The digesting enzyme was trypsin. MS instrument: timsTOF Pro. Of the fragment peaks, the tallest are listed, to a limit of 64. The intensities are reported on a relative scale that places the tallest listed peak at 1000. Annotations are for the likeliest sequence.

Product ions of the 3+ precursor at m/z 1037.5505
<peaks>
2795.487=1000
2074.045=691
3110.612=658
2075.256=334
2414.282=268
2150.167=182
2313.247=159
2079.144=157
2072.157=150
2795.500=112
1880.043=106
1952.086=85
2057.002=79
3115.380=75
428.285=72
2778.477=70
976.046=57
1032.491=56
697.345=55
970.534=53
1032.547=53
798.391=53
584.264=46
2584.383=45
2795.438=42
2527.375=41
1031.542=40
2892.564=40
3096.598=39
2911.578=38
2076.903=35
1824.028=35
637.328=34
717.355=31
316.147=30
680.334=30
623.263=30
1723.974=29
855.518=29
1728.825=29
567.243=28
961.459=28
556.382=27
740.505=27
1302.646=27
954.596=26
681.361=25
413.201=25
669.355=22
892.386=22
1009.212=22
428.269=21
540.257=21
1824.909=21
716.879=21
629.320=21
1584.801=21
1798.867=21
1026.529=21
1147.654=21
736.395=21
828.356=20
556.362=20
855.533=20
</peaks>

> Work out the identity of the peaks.
428.29 y4+
556.38 y5+
740.51 y7+
855.53 y8+
428.27 y8++
954.60 y9+
1723.97 y17+
1880.04 y19+
976.05 y20++
2079.14 y21+
2150.17 y22+
2313.25 y23+
2414.28 y24+
2527.38 y25+
2584.38 y26+
2795.50 y28+
316.15 b3+
413.20 b4+
584.26 b6+
697.35 b7+
798.39 b8+
961.46 b9+
1032.49 b10+
2778.48 y28-NH3+
567.24 b6-NH3+
680.33 b7-NH3+
669.36 a7+
1031.54 p-H2O+++
3110.61 p+

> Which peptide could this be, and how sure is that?
SDLPNGLTYAQAGVDIDAGNALVDAIKPLAK
Conf.: very high
Other candidates: none found

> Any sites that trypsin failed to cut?
No, none.

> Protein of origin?
Phosphoribosylformylglycinamidine cyclo-ligase (purM, A0A0H3C924), residues 2 to 32.